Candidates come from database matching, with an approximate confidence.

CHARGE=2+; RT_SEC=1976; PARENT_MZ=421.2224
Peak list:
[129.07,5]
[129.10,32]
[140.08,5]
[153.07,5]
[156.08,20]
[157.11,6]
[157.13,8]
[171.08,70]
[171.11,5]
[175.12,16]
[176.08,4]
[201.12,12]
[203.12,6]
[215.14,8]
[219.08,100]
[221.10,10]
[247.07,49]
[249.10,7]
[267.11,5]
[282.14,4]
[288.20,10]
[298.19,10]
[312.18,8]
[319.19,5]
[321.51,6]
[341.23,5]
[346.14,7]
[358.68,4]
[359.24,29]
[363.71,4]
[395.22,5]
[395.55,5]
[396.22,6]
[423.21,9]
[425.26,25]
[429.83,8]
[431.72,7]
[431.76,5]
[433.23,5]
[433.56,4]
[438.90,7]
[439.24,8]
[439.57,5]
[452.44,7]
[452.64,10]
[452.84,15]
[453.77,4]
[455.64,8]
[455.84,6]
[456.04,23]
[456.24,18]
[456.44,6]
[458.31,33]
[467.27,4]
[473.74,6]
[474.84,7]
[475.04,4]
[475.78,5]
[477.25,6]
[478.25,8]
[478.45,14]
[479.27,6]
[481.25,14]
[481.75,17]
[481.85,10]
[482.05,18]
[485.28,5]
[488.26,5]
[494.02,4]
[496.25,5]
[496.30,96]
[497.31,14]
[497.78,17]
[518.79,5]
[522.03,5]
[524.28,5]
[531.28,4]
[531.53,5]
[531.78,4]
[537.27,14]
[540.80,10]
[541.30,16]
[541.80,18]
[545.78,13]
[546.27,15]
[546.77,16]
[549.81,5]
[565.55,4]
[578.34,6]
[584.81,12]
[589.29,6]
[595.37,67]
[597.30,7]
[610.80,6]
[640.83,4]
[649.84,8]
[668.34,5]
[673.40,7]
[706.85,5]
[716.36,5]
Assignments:
156.08 y1
219.08 a2
247.07 b2
298.19 y5^2
312.18 y2
341.23 int(AIR)
346.14 b3
363.71 y6^2
425.26 y3
479.27 y4-NH3
496.30 y4
578.34 y5-NH3
595.37 y5
Ranked matches:
- DMVAIRH - 99%
Modifications: none
Calculated monoisotopic mass: 840.4276 Da
Mass error: +3.1 ppm
Cleavages seen: 6 of 6
Residues whose order the peaks leave open: none

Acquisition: The digest was prepared with Asp-N. The spectra come from Orbitrap Exploris 480, and fragmentation was by HCD.